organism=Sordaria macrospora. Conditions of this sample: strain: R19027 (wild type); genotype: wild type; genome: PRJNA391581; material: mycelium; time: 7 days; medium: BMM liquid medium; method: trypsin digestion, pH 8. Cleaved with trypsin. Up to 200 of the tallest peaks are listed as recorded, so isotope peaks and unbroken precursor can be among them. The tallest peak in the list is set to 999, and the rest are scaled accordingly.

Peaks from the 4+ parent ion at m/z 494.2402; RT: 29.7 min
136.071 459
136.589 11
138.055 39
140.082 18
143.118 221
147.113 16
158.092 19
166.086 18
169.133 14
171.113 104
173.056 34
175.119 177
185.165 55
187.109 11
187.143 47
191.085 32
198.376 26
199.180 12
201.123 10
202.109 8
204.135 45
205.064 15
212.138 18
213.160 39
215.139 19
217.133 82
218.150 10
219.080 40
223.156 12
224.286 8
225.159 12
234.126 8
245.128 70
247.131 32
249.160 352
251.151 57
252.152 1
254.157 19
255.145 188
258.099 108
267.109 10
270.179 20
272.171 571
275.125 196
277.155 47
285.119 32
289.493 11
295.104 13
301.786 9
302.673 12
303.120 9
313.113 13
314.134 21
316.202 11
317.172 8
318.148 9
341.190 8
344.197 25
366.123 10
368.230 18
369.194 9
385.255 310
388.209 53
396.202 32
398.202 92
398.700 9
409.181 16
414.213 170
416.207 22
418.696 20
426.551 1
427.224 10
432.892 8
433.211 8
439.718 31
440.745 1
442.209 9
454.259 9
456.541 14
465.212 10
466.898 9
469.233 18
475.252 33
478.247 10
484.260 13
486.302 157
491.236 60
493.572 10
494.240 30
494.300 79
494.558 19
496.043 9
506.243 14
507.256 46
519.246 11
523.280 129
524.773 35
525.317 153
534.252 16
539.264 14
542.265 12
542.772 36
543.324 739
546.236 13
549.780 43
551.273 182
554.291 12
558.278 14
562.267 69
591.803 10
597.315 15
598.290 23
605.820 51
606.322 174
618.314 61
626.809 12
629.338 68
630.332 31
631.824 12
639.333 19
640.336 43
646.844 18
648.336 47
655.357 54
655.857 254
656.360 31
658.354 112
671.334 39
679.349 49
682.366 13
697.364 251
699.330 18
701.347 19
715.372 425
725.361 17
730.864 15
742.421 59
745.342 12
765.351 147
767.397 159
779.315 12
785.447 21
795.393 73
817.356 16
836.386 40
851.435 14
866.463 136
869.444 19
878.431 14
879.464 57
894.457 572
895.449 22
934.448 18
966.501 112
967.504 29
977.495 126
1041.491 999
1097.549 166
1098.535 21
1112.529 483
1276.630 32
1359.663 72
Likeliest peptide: YIHHPFVM[+15.9949]AM[+15.9949]GDGTLPR (99%)
Theoretical neutral mass: 1972.9288 Da | Error: +1.5 ppm | Cleavages seen: 14 of 16 | Source protein: Uncharacterized protein (SMACR_02123, A0A8S8ZW68) | Position in protein: 242-258 | Protein's organism: Sordaria macrospora | Observed mass: 1972.932 Da | Order not fixed by the main ion series: Y1-I2, P5-F6
Annotated peaks: 136.589: y2++; 158.092: y1-NH3; 173.056: int. GD; 175.119: y1; 187.143: int. TL-CO; 191.085: int. M[+15.9949]A-CO; 205.064: int. M[+15.9949]G; 215.139: int. TL; 217.133: int. PF-CO; 219.080: int. M[+15.9949]A; 223.156: int. IH-CO; 245.128: int. PF; 247.131: int. HH-CO; 249.160: a2; 251.151: int. IH; 252.152: int. IH isotope; 255.145: y2-NH3; 272.171: y2; 275.125: int. HH; 277.155: b2; 318.148: int. VM[+15.9949]A; 344.197: int. PFV; 368.230: y3-NH3; 385.255: y3; 388.209: int. IHH; 396.202: b3-H2O; 398.202: b6++; 398.700: b6++ isotope; 414.213: b3; 465.212: int. FVM[+15.9949]A; 486.302: y4; 494.240: precursor++++; 519.246: int. HHPF; 523.280: a4; 525.317: y5-H2O; 543.324: y5; 551.273: b4; 562.267: int. PFVM[+15.9949]A; 640.336: y6-H2O; 658.354: y6; 697.364: y7-H2O; 715.372: y7; 767.397: a6; 795.393: b6; 866.463: a7; 869.444: y9-CH4SO; 894.457: b7; 977.495: b8-CH4SO; 1041.491: b8; 1112.529: b9; 1359.663: y13-CH4SO